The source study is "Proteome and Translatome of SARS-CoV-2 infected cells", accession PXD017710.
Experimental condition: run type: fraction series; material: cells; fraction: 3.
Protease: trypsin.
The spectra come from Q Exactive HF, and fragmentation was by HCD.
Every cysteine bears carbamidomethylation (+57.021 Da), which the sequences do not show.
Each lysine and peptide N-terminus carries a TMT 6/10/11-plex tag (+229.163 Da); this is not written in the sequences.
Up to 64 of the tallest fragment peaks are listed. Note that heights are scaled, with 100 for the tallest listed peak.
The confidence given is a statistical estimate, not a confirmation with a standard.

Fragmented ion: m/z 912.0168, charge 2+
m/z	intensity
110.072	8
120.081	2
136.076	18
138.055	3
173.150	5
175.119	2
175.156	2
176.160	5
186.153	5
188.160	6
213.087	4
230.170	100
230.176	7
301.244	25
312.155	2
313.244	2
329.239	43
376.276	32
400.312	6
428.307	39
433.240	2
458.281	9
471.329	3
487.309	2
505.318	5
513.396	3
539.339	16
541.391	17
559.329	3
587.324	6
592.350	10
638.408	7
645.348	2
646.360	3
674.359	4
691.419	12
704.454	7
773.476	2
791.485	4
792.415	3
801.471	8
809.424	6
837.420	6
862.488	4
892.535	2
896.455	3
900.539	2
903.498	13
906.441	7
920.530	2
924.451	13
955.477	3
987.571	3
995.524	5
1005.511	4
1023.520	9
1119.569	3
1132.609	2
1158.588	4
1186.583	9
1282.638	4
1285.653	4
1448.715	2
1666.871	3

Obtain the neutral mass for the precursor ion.
Multiplying (m/z − 1.00728) by 2 gives a neutral mass of 1822.019 Da.

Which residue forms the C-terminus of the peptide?
K, lysine.

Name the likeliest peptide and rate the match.
VVIYSEPDVSEK
Match probability: 99%
Other possibilities: none

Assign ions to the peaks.
| m/z | ion |
|---|---|
| 136.076 | imm Y |
| 213.087 | int. PD |
| 230.170 | cleaved tag |
| 301.244 | a1 |
| 312.155 | int. PDV |
| 329.239 | b1 |
| 376.276 | y1 |
| 400.312 | a2 |
| 428.307 | b2 |
| 487.309 | y2-H2O |
| 505.318 | y2 |
| 513.396 | a3 |
| 541.391 | b3 |
| 592.350 | y3 |
| 691.419 | y4 |
| 704.454 | b4 |
| 773.476 | b5-H2O |
| 791.485 | b5 |
| 892.535 | a6 |
| 903.498 | y6 |
| 920.530 | b6 |
| 1119.569 | y8 |
| 1132.609 | b8 |
| 1282.638 | y9 |

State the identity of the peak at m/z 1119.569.
m/z 1119.569, ion y8, the last 8 residues (SEPDVSEK), charge 1+.

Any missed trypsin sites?
No site was missed.

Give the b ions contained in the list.
b1, b2, b3, b4, b5, b6 and b8.

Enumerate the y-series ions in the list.
y1, y2, y3, y4, y6, y8 and y9.